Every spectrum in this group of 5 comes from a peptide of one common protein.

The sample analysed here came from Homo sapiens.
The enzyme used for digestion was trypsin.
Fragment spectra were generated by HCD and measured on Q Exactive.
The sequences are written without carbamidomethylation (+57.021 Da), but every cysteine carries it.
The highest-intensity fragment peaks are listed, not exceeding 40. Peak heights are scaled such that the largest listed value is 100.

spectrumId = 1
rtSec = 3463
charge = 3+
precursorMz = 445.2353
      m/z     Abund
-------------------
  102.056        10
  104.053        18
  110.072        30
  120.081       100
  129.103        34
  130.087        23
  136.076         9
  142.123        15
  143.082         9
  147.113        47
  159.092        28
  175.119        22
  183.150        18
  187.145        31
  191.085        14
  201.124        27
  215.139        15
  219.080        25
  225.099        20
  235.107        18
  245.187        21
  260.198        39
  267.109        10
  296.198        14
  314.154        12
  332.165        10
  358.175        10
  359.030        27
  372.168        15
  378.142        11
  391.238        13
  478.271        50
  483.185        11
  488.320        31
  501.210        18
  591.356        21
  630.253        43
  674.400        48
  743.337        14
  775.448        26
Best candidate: FSHEEILSMLK
Match probability: 0.99
Next best: none found
Interpreted peaks: 147.113 y1 | 260.198 y2 | 391.238 y3 | 478.271 y4 | 591.356 y5 | 235.107 b2 | 372.168 b3 | 501.210 b4 | 630.253 b5 | 743.337 b6 | 129.103 y1-H2O | 130.087 y1-NH3 | 191.085 internal SM-CO | 201.124 internal LS | 219.080 internal SM | 225.099 internal SH | 267.109 internal HE | 314.154 internal LSM-H2O | 332.165 internal LSM | 483.185 internal SHEE | 102.056 E immonium | 104.053 M immonium | 110.072 H immonium | 120.081 F immonium

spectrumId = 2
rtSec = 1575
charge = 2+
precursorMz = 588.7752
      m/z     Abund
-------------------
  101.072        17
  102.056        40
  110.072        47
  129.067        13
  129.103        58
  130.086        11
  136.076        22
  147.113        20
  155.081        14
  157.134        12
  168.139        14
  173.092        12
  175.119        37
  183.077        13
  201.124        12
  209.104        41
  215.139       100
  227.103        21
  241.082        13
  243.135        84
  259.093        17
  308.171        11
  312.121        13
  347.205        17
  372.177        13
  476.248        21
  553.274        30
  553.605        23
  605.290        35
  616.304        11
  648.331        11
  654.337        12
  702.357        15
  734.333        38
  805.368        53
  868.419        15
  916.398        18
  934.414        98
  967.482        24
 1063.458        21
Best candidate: LEEAEEEATR
Match probability: 0.99
Next best: none found
Interpreted peaks: 175.119 y1 | 347.205 y3 | 476.248 y4 | 605.290 y5 | 734.333 y6 | 805.368 y7 | 934.414 y8 | 1063.458 y9 | 243.135 b2 | 372.177 b3 | 916.398 y8-H2O | 215.139 a2 | 155.081 internal AT-H2O | 173.092 internal AT | 241.082 internal EE-H2O | 259.093 internal EE | 102.056 E immonium

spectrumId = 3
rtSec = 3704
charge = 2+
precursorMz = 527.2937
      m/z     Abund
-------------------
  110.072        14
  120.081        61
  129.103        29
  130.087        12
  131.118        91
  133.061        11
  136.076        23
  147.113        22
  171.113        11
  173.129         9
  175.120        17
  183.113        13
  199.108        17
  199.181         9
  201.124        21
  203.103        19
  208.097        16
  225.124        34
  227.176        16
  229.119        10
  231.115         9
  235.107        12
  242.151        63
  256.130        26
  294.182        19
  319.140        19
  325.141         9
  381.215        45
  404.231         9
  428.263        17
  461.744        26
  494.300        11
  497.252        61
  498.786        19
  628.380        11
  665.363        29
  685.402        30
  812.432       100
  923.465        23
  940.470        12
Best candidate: LQFGNISFK
Match probability: 0.99
Next best: none found
Interpreted peaks: 147.113 y1 | 294.182 y2 | 381.215 y3 | 494.300 y4 | 665.363 y6 | 812.432 y7 | 242.151 b2 | 129.103 y1-H2O | 130.087 y1-NH3 | 923.465 y8-NH3 | 461.744 y8-H2O²⁺ | 225.124 b2-NH3 | 173.129 internal IS-CO | 183.113 internal IS-H2O | 201.124 internal IS | 235.107 internal SF | 319.140 internal FGN | 120.081 F immonium

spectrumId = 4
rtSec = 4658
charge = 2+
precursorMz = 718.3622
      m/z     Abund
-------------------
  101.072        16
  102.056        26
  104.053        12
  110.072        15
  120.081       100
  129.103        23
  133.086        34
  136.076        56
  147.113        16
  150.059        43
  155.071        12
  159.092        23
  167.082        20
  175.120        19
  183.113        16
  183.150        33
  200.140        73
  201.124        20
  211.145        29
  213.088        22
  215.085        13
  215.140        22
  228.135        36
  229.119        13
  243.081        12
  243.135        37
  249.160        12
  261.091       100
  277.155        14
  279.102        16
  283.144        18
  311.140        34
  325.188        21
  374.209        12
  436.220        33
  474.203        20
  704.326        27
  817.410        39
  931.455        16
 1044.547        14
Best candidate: NLPIYSENIIEM
Match probability: 0.99
Next best: none found
Interpreted peaks: 150.059 y1 | 279.102 y2 | 228.135 b2 | 325.188 b3 | 817.410 b7 | 931.455 b8 | 1044.547 b9 | 261.091 y2-H2O | 200.140 a2 | 374.209 internal PIY | 704.326 internal PIYSEN | 102.056 E immonium | 104.053 M immonium | 136.076 Y immonium

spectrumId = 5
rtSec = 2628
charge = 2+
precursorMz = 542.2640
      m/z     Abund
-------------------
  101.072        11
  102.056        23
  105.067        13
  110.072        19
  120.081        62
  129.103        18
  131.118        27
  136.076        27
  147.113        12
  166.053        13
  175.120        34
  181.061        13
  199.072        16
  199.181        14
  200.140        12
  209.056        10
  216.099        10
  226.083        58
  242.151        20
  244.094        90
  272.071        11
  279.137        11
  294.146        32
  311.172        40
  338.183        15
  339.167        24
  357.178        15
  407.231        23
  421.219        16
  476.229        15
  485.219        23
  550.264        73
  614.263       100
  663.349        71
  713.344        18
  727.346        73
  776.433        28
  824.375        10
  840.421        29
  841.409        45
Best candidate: ENIIEM(+15.99)YR
Match probability: 0.99
Next best: none found
Interpreted peaks: 175.120 y1 | 338.183 y2 | 485.219 y3 | 614.263 y4 | 727.346 y5 | 244.094 b2 | 357.178 b3 | 421.219 y3-CH4SO | 550.264 y4-CH4SO | 663.349 y5-CH4SO | 776.433 y6-CH4SO | 226.083 b2-H2O | 339.167 b3-H2O | 102.056 a1 | 216.099 a2 | 136.076 Y immonium

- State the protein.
  Myosin-10 (MYH10, P35580).